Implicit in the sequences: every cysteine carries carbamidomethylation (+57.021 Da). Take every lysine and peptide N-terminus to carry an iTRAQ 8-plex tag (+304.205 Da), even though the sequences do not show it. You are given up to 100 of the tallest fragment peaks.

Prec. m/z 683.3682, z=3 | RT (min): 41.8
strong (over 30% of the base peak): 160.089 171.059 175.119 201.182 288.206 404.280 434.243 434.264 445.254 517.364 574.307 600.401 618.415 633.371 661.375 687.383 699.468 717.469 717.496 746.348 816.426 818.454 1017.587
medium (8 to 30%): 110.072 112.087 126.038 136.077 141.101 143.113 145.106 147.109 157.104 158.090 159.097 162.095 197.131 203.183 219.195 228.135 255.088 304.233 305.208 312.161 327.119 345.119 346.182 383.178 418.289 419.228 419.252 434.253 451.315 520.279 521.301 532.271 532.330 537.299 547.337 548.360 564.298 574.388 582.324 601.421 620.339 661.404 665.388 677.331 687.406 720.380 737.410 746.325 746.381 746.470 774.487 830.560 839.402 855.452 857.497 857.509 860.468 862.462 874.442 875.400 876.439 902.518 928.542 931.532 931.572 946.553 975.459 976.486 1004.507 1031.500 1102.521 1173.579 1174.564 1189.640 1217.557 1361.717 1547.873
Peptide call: EENAQQILNTAIPFR [highly likely]
Mods: only the fixed ones | Precursor error: -8.7 ppm | Matched intensity: 11% | Observed mass: 2047.083 Da
Peak assignments: 175.119 = y1 | 687.383 = y6-NH3 | 818.454 = y7 | 677.331 = b3 | 158.090 = y1-NH3 | 434.253 = b1 | 1004.507 = b6 | 876.439 = b5 | 532.330 = y4 | 112.087 = immonium R-NH3 | 931.532 = y8

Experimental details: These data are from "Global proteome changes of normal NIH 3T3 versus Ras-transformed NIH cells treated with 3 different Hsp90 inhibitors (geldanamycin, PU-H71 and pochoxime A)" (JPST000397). Sample source (organism): Mus musculus. Experimental condition: material: cultured fibroblast cells; time: 24 h treatment; medium: DMEM with 10% fetal bovine serum; mixed in run: normal NIH-3T3 and Ras-transformed NIH-3T3 cells treated with vehicle (DMSO), geldanamycin, PU-H71 or pochoxime A. For digestion, trypsin was used. MS used: TripleTOF 5600.